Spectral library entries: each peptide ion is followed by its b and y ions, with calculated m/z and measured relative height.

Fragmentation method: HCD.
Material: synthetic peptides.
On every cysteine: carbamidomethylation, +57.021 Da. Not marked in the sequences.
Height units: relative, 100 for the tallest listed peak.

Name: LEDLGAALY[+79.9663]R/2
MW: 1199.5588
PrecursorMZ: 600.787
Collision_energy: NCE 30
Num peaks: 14
175.119 6 y1
243.134 28 b2
358.161 57 b3
418.149 7 y2
471.245 2 b4
528.266 2 b5
531.233 15 y3
602.270 34 y4
670.341 1 b7
673.307 26 y5
730.328 100 y6
843.412 26 y7
958.439 57 y8
1087.482 7 y9

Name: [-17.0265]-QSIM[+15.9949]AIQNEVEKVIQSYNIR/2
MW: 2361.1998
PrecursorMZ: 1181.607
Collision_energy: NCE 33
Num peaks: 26
175.119 20 y1
288.203 10 y2
312.155 13 b3
402.246 9 y3
459.191 100 b4
530.228 76 b5
565.309 14 y4
643.312 20 b6
652.341 26 y5
780.400 37 y6
860.455 10 y14++
893.484 52 y7
916.997 9 y15++
952.515 9 y16++
992.552 32 y8
1014.456 8 b9
1026.033 5 y17++
1120.647 28 y9
1249.690 28 y10
1348.758 20 y11
1469.730 6 b13
1477.801 12 y12
1582.815 5 b14
1591.844 18 y13
1719.902 23 y14
1832.986 6 y15

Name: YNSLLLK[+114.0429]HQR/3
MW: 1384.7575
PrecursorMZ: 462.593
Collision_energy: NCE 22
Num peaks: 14
175.119 1 y1
278.114 17 b2
303.178 2 y2
341.691 2 y4++
365.146 3 b3
398.233 6 y5++
440.236 5 y3
454.775 18 y6++
511.317 11 y7++
554.833 100 y8++
611.854 56 y9++
682.374 3 y4
795.458 3 y5
908.542 1 y6

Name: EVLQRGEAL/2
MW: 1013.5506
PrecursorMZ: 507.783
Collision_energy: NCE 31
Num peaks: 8
132.102 33 y1
203.139 17 y2
229.118 46 b2
545.304 16 y5
673.363 43 y6
786.447 100 y7
812.426 19 b7
883.463 13 b8

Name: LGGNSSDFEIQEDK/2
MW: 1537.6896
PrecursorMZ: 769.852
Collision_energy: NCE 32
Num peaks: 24
147.113 23 y1
171.113 51 b2
228.134 29 b3
262.140 60 y2
342.177 27 b4
391.182 49 y3
429.209 11 b5
454.722 2 y7++
516.241 2 b6
519.241 100 y4
631.268 10 b7
632.325 89 y5
656.289 1 y11++
761.368 70 y6
778.337 2 b8
907.379 9 b9
908.436 80 y7
1020.463 2 b10
1023.463 74 y8
1110.495 96 y9
1197.527 69 y10
1311.570 11 y11
1368.591 15 y12
1425.613 31 y13

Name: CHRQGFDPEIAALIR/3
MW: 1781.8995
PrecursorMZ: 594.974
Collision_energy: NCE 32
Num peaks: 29
175.119 15 y1
288.203 4 y2
291.632 4 b4++
298.097 11 b2
320.143 6 b5++
393.677 8 b6++
401.287 7 y3
441.774 23 y8++
451.190 100 b7++
454.198 5 b3
472.324 26 y4
499.287 1 y9++
499.717 10 b8++
543.361 73 y5
564.238 36 b9++
582.257 2 b4
620.780 6 b10++
639.278 4 b5
656.299 7 b11++
656.445 45 y6
691.817 3 b12++
743.412 11 y13++
785.488 19 y7
786.346 8 b6
811.942 2 y14++
882.541 63 y8
901.373 52 b7
997.568 4 y9
1127.469 9 b9

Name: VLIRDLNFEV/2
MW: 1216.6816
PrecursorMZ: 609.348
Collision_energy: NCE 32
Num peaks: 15
118.086 14 y1
213.160 13 b2
247.129 4 y2
394.197 2 y3
412.753 6 b7++
482.345 4 b4
486.287 6 b8++
597.372 7 b5
710.456 13 b6
824.499 100 b7
892.452 4 y7
971.567 51 b8
1005.536 12 y8
1100.610 22 b9
1118.620 3 y9

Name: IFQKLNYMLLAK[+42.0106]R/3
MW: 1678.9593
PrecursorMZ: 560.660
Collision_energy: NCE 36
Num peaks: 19
175.119 26 y1
261.160 13 b2
265.176 2 y4++
345.224 14 y2
389.218 6 b3
416.262 64 y3
517.313 8 b4
529.346 99 y4
630.397 3 b5
642.430 100 y5
646.381 6 y10++
744.440 11 b6
773.470 36 y6
907.504 22 b7
936.534 17 y7
1038.544 2 b8
1050.576 29 y8
1163.661 26 y9
1291.755 5 y10

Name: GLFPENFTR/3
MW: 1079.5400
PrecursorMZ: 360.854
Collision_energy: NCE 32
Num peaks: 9
171.113 10 b2
175.119 100 y1
276.167 9 y2
318.181 3 b3
382.190 5 y6++
423.235 11 y3
537.278 8 y4
666.321 12 y5
763.373 4 y6

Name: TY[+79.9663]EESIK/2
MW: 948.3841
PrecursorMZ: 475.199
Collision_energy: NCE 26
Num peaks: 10
147.113 85 y1
260.197 17 y2
345.085 68 b2
347.229 24 y3
474.127 25 b3
476.271 24 y4
603.170 21 b4
605.314 100 y5
690.202 16 b5
848.344 71 y6

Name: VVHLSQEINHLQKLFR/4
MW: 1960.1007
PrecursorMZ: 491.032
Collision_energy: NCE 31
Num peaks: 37
175.119 18 y1
199.144 11 b2
218.139 6 y3++
268.663 5 b5++
282.187 2 y4++
314.527 5 y7+++
322.187 44 y2
332.692 3 b6++
336.203 56 b3
352.542 6 y8+++
390.237 7 y9+++
397.214 5 b7++
402.758 10 y6++
435.271 45 y3
449.287 21 b4
471.288 53 y7++
504.948 2 y12+++
510.777 3 b9++
528.309 100 y8++
536.319 20 b5
542.642 2 y13+++
563.366 34 y4
579.307 8 b10++
584.851 76 y9++
588.329 67 y14+++
621.351 16 y15+++
649.372 57 y10++
664.378 16 b6
691.425 57 y5
699.878 2 b12++
713.402 11 y11++
756.918 56 y12++
793.420 30 b7
804.509 49 y6
813.460 28 y13++
941.568 13 y7
1055.611 8 y8